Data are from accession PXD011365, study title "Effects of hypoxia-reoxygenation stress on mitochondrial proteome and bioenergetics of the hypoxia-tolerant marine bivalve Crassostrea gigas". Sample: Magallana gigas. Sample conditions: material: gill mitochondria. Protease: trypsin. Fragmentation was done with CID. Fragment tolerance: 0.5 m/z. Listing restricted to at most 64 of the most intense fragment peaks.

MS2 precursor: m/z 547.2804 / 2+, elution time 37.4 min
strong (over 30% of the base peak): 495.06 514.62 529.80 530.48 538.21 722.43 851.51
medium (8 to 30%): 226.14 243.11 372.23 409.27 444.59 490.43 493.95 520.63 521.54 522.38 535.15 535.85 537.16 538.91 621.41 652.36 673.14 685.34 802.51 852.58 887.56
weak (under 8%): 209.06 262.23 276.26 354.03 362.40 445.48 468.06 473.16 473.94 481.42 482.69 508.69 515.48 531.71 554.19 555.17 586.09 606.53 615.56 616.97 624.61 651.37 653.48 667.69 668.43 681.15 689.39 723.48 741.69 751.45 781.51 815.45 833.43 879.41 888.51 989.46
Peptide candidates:
#1 NQETVIFDK (confident, 99%)
Modified residues: none
Calculated mass: 1092.5451 Da
Precursor error: +1.0 ppm
Cleavages seen: 7 of 8
Residues the ladder does not order: D8-K9
Interpreted peaks:
| m/z | ion |
|---|---|
| 851.51 | y7 |
| 538.21 | p-H2O²⁺ |
| 722.43 | y6 |
| 409.27 | y3 |
| 243.11 | b2 |
| 522.38 | y4 |
| 226.14 | b2-NH3 |
| 372.23 | b3 |
| 621.41 | y5 |
| 852.58 | y7 M+1 |
| 685.34 | b6 |
| 490.43 | y8²⁺ |
| 833.43 | y7-H2O |
| 473.16 | b4 |
| 262.23 | y2 |
| 668.43 | b6-NH3 |
| 815.45 | b7-NH3 |
| 723.48 | y6 M+1 |